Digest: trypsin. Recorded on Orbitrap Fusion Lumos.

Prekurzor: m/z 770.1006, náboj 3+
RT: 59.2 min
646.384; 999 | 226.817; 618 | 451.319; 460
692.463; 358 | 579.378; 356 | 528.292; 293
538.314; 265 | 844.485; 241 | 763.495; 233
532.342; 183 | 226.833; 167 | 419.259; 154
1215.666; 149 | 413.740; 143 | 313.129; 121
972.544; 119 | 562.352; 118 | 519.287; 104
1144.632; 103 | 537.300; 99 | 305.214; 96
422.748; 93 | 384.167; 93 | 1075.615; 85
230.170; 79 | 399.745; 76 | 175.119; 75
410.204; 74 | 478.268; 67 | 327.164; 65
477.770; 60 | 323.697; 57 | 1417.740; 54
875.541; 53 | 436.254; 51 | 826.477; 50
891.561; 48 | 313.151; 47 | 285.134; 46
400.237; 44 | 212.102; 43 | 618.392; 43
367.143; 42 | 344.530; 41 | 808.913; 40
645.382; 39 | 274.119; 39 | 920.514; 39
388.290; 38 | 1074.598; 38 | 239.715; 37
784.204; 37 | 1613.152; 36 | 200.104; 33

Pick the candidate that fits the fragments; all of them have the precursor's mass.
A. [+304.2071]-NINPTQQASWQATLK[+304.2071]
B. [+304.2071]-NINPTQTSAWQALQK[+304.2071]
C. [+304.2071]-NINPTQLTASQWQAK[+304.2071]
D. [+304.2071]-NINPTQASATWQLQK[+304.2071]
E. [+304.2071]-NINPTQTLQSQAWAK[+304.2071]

Choice B, [+304.2071]-NINPTQTSAWQALQK[+304.2071].

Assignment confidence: very high
Interpreted peaks: [(451.32, "y1"), (579.38, "y2"), (692.46, "y3"), (763.50, "y4"), (891.56, "y5"), (419.26, "b1"), (532.34, "b2"), (646.38, "b3"), (844.49, "b5"), (972.54, "b6"), (1417.74, "b10"), (562.35, "y2-NH3"), (826.48, "b5-H2O"), (618.39, "a3"), (200.10, "QA internal"), (212.10, "NP internal"), (313.15, "NPT internal"), (327.16, "PTQ internal"), (305.21, "tag ion")]